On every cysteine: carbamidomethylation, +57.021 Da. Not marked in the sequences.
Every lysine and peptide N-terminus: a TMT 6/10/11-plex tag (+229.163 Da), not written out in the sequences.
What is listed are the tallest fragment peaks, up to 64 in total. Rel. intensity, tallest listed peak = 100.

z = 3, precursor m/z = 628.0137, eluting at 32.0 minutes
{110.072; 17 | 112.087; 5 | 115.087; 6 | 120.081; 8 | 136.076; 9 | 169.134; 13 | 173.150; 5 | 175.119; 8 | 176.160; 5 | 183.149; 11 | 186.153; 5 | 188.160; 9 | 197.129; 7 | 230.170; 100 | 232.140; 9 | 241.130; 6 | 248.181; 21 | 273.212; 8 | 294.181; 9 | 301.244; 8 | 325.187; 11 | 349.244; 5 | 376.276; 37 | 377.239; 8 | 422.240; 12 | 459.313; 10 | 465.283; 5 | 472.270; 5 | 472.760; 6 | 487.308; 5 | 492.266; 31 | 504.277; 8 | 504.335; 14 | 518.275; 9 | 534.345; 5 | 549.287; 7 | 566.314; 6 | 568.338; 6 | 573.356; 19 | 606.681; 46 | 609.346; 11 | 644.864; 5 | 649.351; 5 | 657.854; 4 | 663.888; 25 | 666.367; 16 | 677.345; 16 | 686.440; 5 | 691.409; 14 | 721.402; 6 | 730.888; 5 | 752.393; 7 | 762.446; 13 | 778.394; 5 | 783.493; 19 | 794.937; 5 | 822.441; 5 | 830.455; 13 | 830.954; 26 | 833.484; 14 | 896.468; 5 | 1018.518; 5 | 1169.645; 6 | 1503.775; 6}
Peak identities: y1 +K = 376.276 | b1 +F = 377.239 | b2 +N(+0.98) = 492.266 | b3 +G = 549.287 | b4 +Q = 677.345 | b5 +T = 778.394 | b7^2 +TR = 518.275 | y2-CH4SO = 459.313 | y3-CH4SO = 573.356 | y4-CH4SO = 686.440 | y5-CH4SO = 783.493 | b7-NH3 = 1018.518 | a1 = 349.244 | a4 = 649.351 | parent-CH4SO^3 = 606.681 | immonium R-NH3 = 112.087 | immonium F = 120.081 | cleaved tag = 230.170
Matches: {"FN(+0.98)GQTTRPINM(+15.99)K": "99%"}
Molecular formula: C76[13C]8H138N20[15N]2O24S; Calculated monoisotopic mass: 1881.0184 Da; Error: +0.5 ppm; Intensity explained: 45%; Bonds covered: 7 of 11; Residues the ladder does not order: T6-R7, P8-M11

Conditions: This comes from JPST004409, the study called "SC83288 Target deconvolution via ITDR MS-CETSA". Species sampled: Plasmodium falciparum. Target deconvolution of the antimalarial compound SC83288 in live Plasmodium falciparum using isothermal dose-response mass spectrometry cellular thermal shift assay (ITDR-MS-CETSA). Cells were treated with a 10-point drug concentration range plus DMSO, heated at one of four temperatures (37, 50, 55, 60 °C), and the dose series was multiplexed by TMT labelling and split into 20 high-pH fractions per temperature. The sample: run type: fraction series; material: live cells; treatment: SC83288 dose series and vehicle (DMSO); thermal challenge temperature: 37 °C; TMT channels: 10-point SC83288 concentration range and DMSO; fraction: 8. The digest was prepared with trypsin. Fragment spectra were generated by HCD and measured on Q Exactive.